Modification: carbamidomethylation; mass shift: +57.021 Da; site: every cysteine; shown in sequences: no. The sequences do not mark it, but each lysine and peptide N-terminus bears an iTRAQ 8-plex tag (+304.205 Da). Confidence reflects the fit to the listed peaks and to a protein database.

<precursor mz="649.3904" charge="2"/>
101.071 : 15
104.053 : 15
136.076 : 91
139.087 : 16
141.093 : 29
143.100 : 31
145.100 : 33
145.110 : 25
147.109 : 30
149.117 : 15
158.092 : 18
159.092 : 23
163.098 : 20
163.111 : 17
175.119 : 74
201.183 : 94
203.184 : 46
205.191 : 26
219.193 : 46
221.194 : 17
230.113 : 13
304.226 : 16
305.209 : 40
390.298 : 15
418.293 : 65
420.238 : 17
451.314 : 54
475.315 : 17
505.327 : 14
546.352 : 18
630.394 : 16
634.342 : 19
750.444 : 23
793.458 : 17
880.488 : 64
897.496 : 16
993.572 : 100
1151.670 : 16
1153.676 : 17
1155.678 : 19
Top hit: LSYTQLLR (0.99)
PTMs: only the fixed ones; Formula: C52[13C]7H100N15[15N]O16; Bond coverage: 5 of 7; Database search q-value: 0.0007; Source protein: Plectin (PLEC, Q15149); Location: 3992-3999; Taxon: Homo sapiens; Observed mass: 1296.766 Da
Identified fragments: 101.071 [Imm-Q], 136.076 [Imm-Y], 158.092 [y1-NH3], 175.119 [y1], 390.298 [a1], 418.293 [b1], 505.327 [b2], 630.394 [y5], 793.458 [y6], 880.488 [y7], 897.496 [b5]

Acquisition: Organism(s): Homo sapiens. Recorded for this sample: material: uterosacral ligament connective tissue. Proteolysis was carried out with trypsin. MS instrument: Q Exactive.